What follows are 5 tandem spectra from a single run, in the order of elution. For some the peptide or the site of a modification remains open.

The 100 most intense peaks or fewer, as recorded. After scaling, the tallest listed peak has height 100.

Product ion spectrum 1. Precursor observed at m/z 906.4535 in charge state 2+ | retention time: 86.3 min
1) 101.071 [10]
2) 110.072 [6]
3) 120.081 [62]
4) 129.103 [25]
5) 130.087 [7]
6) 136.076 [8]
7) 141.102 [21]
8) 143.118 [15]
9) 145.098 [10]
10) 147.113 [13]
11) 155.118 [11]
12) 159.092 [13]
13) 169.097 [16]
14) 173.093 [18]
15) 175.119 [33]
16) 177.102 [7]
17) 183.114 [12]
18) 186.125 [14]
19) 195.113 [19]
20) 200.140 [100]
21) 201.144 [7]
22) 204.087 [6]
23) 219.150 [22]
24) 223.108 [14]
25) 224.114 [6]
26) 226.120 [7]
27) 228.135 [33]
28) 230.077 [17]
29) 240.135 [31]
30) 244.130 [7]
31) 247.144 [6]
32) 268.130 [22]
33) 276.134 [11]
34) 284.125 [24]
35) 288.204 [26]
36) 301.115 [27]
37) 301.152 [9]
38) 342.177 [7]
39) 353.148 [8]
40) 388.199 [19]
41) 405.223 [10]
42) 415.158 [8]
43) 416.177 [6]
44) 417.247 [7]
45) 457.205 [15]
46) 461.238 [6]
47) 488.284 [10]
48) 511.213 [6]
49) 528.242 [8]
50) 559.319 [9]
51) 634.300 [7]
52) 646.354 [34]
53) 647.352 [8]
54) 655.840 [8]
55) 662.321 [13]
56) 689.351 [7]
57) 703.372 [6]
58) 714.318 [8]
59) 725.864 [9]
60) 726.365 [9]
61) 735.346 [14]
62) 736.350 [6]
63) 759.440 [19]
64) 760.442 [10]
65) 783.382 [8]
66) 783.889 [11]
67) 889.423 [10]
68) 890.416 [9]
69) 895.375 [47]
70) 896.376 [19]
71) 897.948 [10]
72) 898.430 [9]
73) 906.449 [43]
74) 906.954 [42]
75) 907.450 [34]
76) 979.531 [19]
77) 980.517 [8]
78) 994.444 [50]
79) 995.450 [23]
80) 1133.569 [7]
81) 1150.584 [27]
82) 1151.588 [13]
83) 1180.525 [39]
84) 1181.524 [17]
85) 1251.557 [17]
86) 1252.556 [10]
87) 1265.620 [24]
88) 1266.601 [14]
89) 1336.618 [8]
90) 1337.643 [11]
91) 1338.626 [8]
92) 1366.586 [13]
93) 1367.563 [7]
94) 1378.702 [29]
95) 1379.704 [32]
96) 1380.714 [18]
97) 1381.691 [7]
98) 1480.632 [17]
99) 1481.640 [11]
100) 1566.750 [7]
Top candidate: VFDK[Carbamidomethyl]DGNGYISAAELR, possible, 60%; alternatively VFD[Carbamidomethyl]KDGNGYISAAELR, unlikely, 10%; alternatively other, unlikely, 30%
The site of the modification is ambiguous.
What each peak is, taking the likeliest candidate: 175.12 (y1+) | 288.20 (y2+) | 417.25 (y3+) | 488.28 (y4+) | 559.32 (y5+) | 646.35 (y6+) | 759.44 (y7+) | 979.53 (y9+) | 1150.58 (y11+) | 1265.62 (y12+) | 725.86 (y13++) | 783.38 (y14++) | 247.14 (b2+) | 662.32 (b5+) | 1133.57 (y11-NH3+) | 219.15 (a2+) | 897.95 (prec-NH3++) | 906.45 (prec++) | 416.18 (int(DK[Carbamidomethyl]D)) | 120.08 (imm(F)) | 136.08 (imm(Y)) | 647.35 (y6+ isotope) | 726.37 (y13++ isotope) | 760.44 (y7+ isotope) | 783.89 (y14++ isotope) | 906.95 (prec++ isotope) | 907.45 (prec++ 2nd isotope) | 1151.59 (y11+ isotope)

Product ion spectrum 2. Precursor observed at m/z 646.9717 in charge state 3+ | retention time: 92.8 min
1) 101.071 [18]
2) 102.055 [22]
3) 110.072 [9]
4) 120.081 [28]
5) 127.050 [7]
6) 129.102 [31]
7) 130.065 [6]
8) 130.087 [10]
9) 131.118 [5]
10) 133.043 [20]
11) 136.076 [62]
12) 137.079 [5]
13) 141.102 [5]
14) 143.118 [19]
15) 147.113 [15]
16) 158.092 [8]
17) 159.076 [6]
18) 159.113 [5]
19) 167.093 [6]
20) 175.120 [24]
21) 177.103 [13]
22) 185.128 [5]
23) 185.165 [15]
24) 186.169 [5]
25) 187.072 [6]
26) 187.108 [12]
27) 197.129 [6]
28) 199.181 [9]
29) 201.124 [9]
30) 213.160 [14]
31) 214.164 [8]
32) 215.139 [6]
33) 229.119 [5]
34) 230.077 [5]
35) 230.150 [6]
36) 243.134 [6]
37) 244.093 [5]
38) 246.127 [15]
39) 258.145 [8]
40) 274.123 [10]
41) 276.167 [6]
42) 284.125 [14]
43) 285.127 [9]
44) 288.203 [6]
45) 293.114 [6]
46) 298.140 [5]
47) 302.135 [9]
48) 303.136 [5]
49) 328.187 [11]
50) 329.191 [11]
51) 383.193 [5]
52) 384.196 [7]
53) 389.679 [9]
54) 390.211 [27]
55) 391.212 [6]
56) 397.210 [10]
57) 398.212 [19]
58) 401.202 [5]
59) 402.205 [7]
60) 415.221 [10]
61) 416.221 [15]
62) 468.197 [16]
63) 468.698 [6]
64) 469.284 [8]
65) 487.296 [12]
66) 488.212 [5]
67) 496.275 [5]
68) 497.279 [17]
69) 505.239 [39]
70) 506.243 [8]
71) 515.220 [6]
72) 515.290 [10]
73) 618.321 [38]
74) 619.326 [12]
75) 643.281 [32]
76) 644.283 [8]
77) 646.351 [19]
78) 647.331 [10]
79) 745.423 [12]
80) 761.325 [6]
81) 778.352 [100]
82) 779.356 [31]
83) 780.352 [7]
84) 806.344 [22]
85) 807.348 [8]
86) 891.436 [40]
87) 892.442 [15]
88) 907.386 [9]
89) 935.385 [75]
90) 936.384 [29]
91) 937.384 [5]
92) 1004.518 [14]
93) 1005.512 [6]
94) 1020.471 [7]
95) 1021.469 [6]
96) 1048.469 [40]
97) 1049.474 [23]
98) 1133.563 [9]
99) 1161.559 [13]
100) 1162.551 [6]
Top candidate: [Carbamidomethyl]-ADRDQYELLC[Carbamidomethyl]LDNTR, likely, 70%; alternatively AD[Carbamidomethyl]RDQYELLC[Carbamidomethyl]LDNTR, unlikely, 5%; alternatively ADRD[Carbamidomethyl]QYELLC[Carbamidomethyl]LDNTR, unlikely, 5%; alternatively other, unlikely, 20%
The site of the modification is ambiguous.
What each peak is, taking the likeliest candidate: 175.12 (y1+) | 276.17 (y2+) | 390.21 (y3+) | 505.24 (y4+) | 618.32 (y5+) | 778.35 (y6+) | 389.68 (y6++) | 891.44 (y7+) | 1004.52 (y8+) | 1133.56 (y9+) | 244.09 (b2+) | 515.22 (b4+) | 643.28 (b5+) | 806.34 (b6+) | 935.39 (b7+) | 468.20 (b7++) | 1048.47 (b8+) | 1161.56 (b9+) | 158.09 (y1-NH3+) | 488.21 (y4-NH3+) | 761.33 (y6-NH3+) | 101.07 (a1+) | 907.39 (a7+) | 1020.47 (a8+) | 201.12 (int(LD-CO)) | 215.14 (int(EL-CO)) | 229.12 (int(LD)) | 230.08 (int(DN)) | 243.13 (int(EL)) | 246.13 (int(LC[Carbamidomethyl]-CO)) | 274.12 (int(LC[Carbamidomethyl])) | 293.11 (int(YE)) | 102.06 (imm(E)) | 133.04 (imm(C(cam))) | 136.08 (imm(Y)) | 137.08 (imm(Y) isotope) | 391.21 (y3+ isotope) | 468.70 (b7++ isotope) | 506.24 (y4+ isotope) | 619.33 (y5+ isotope) | 644.28 (b5+ isotope) | 779.36 (y6+ isotope) | 807.35 (b6+ isotope) | 892.44 (y7+ isotope) | 936.38 (b7+ isotope) | 937.38 (b7+ 2nd isotope) | 1021.47 (a8+ isotope) | 1049.47 (b8+ isotope)

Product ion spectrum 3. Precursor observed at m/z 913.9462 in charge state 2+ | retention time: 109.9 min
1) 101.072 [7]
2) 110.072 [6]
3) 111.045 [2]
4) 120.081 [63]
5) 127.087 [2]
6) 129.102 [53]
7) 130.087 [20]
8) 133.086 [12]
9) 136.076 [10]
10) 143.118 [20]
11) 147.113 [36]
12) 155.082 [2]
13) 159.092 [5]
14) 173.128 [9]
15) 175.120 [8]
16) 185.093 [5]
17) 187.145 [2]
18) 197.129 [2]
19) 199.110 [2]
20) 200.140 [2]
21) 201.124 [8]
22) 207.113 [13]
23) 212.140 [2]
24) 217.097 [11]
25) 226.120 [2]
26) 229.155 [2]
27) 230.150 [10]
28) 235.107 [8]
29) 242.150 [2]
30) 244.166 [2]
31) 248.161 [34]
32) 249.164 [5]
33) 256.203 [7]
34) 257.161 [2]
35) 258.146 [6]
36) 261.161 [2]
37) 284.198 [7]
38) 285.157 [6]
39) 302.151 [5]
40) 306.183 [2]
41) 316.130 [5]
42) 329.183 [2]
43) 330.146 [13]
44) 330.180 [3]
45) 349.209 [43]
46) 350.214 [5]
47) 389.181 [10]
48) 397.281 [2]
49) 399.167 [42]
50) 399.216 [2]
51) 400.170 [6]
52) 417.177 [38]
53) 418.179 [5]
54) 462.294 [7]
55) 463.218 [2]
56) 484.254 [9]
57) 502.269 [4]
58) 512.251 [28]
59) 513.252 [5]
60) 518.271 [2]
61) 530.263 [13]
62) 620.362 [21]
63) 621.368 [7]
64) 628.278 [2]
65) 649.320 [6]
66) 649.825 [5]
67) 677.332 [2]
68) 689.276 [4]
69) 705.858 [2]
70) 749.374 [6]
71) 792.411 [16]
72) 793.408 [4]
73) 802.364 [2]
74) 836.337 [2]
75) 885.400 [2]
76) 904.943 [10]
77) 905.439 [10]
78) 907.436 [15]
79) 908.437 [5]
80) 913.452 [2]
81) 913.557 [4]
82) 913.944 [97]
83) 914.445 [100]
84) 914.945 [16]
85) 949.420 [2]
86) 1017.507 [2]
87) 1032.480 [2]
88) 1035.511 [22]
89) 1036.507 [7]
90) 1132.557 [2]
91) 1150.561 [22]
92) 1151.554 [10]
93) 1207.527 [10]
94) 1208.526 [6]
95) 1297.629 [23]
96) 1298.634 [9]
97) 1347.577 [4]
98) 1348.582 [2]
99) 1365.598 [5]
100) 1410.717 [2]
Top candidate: no reliable match

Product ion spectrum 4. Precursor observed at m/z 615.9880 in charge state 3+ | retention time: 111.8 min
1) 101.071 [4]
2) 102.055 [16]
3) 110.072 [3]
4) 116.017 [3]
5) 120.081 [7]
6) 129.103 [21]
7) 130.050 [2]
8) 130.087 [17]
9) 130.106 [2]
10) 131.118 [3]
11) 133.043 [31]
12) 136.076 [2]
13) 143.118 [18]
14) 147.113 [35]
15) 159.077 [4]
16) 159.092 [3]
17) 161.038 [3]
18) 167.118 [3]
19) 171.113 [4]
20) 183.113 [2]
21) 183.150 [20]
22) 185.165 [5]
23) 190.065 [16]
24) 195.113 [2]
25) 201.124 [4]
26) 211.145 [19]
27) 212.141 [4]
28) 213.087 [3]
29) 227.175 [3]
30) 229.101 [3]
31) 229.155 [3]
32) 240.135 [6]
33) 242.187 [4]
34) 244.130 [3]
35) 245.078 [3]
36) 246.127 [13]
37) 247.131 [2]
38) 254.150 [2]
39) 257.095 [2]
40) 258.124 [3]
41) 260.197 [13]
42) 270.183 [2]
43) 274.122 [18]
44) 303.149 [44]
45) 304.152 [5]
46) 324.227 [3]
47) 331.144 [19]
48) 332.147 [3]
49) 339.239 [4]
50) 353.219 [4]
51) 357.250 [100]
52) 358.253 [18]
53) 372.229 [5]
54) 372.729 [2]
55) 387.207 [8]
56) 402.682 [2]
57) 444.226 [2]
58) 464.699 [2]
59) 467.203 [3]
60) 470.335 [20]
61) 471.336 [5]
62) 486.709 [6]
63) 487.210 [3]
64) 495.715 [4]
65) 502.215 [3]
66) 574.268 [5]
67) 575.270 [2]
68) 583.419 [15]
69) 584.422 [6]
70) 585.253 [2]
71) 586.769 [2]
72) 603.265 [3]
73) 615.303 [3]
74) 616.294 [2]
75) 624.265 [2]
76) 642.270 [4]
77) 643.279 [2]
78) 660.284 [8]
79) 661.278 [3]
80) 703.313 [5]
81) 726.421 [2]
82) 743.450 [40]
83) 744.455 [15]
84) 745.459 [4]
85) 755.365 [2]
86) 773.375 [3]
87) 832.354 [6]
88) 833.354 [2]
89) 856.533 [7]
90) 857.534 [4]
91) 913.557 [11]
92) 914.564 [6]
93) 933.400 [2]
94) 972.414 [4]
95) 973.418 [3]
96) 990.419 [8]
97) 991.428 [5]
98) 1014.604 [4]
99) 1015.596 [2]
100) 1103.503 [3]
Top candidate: [Carbamidomethyl]-C[Carbamidomethyl]IKDEETGLC[Carbamidomethyl]LLPLK, possible, 40%; alternatively C[Carbamidomethyl]IKD[Carbamidomethyl]EETGLC[Carbamidomethyl]LLPLK, unlikely, 20%; alternatively C[Carbamidomethyl]IK[Carbamidomethyl]DEETGLC[Carbamidomethyl]LLPLK, unlikely, 10%; alternatively other, unlikely, 30%
The site of the modification is ambiguous.
What each peak is, taking the likeliest candidate: 147.11 (y1+) | 260.20 (y2+) | 357.25 (y3+) | 470.34 (y4+) | 583.42 (y5+) | 743.45 (y6+) | 372.23 (y6++) | 856.53 (y7+) | 913.56 (y8+) | 1014.60 (y9+) | 331.14 (b2+) | 574.27 (b4+) | 703.31 (b5+) | 832.35 (b6+) | 933.40 (b7+) | 467.20 (b7++) | 990.42 (b8+) | 495.72 (b8++) | 1103.50 (b9+) | 129.10 (y1-H2O+) | 130.09 (y1-NH3+) | 242.19 (y2-H2O+) | 339.24 (y3-H2O+) | 726.42 (y6-NH3+) | 972.41 (b8-H2O+) | 486.71 (b8-H2O++) | 190.07 (a1+) | 303.15 (a2+) | 143.12 (int(GL-CO)) | 159.08 (int(TG)) | 171.11 (int(GL)) | 183.15 (int(LP-CO)) | 211.15 (int(LP)) | 227.18 (int(LL)) | 244.13 (int(KD)) | 245.08 (int(DE)) | 246.13 (int(LC[Carbamidomethyl]-CO)) | 274.12 (int(LC[Carbamidomethyl])) | 324.23 (int(LLP)) | 387.21 (int(LC[Carbamidomethyl]L)) | 444.23 (int(GLC[Carbamidomethyl]L)) | 502.22 (int(KDEE)) | 102.06 (imm(E)) | 133.04 (imm(C(cam))) | 130.11 (y1-H2O+ isotope) | 247.13 (int(LC[Carbamidomethyl]-CO) isotope) | 304.15 (a2+ isotope) | 332.15 (b2+ isotope) | 358.25 (y3+ isotope) | 372.73 (y6++ isotope) | 471.34 (y4+ isotope) | 487.21 (b8-H2O++ isotope) | 575.27 (b4+ isotope) | 584.42 (y5+ isotope) | 744.46 (y6+ isotope) | 745.46 (y6+ 2nd isotope) | 833.35 (b6+ isotope) | 857.53 (y7+ isotope) | 914.56 (y8+ isotope) | 973.42 (b8-H2O+ isotope) | 991.43 (b8+ isotope)

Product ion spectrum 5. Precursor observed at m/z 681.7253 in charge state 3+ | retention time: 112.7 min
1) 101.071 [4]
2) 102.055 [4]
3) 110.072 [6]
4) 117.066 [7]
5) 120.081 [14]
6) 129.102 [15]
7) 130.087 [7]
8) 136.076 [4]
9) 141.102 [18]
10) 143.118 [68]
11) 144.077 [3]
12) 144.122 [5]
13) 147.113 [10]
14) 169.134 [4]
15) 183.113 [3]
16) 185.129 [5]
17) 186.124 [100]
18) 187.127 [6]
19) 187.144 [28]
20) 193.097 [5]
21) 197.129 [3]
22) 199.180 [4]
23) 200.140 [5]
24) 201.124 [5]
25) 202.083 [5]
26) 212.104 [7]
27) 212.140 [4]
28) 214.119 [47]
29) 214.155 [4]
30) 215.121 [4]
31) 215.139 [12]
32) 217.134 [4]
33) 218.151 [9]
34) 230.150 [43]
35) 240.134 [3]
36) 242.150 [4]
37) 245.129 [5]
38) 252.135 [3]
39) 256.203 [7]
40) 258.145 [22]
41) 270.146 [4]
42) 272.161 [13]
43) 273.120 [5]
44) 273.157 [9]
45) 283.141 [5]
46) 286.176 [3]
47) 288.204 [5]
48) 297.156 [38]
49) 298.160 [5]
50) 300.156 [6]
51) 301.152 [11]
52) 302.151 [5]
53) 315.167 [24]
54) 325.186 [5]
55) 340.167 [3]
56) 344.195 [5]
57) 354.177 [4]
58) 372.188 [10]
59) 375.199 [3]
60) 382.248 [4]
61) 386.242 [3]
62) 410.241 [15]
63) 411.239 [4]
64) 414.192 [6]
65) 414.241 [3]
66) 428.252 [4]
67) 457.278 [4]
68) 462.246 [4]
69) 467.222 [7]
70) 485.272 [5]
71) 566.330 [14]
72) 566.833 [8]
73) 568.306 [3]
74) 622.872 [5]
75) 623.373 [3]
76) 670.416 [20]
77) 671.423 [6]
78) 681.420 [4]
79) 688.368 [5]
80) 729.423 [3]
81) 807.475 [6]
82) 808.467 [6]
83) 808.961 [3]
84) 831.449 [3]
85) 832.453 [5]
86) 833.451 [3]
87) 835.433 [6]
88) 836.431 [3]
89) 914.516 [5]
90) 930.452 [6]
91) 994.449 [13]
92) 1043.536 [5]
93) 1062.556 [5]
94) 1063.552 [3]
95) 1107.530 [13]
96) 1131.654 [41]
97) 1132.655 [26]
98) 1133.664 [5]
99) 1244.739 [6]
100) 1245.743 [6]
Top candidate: [Carbamidomethyl]-GVTIASGGVLPNIHPELLAK, likely, 75%; alternatively other, unlikely, 25%
What each peak is: 147.11 (y1+) | 218.15 (y2+) | 670.42 (y6+) | 807.48 (y7+) | 1131.65 (y10+) | 566.33 (y10++) | 1244.74 (y11+) | 622.87 (y11++) | 729.42 (y14++) | 808.47 (y16++) | 214.12 (b2+) | 315.17 (b3+) | 428.25 (b4+) | 129.10 (y1-H2O+) | 130.09 (y1-NH3+) | 200.14 (y2-H2O+) | 201.12 (y2-NH3+) | 297.16 (b3-H2O+) | 410.24 (b4-H2O+) | 568.31 (b6-H2O+) | 186.12 (a2+) | 185.13 (int(IA)) | 187.14 (int(TI-CO)) | 197.13 (int(TI-H2O)) | 202.08 (int(SGG)) | 212.10 (int(PN)) | 215.14 (int(TI)) | 272.16 (int(IAS)) | 273.12 (int(ASGG)) | 286.18 (int(TIA)) | 301.15 (int(SGGV)) | 325.19 (int(LPN)) | 462.25 (int(PNIH)) | 102.06 (imm(E)) | 110.07 (imm(H)) | 187.13 (a2+ isotope) | 215.12 (b2+ isotope) | 298.16 (b3-H2O+ isotope) | 566.83 (y10++ isotope) | 623.37 (y11++ isotope) | 671.42 (y6+ isotope) | 1132.66 (y10+ isotope) | 1133.66 (y10+ 2nd isotope) | 1245.74 (y11+ isotope)

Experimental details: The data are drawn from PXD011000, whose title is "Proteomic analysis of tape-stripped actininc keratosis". Sample source (organism): Homo sapiens. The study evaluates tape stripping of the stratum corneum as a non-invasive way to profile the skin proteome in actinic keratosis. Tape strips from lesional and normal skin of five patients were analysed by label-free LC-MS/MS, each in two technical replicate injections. Sample details: material: skin stratum corneum (tape strip); clinical group: actinic keratosis lesion. enzyme=trypsin. The mass spectrometer used was Q Exactive, with HCD as the fragmentation method.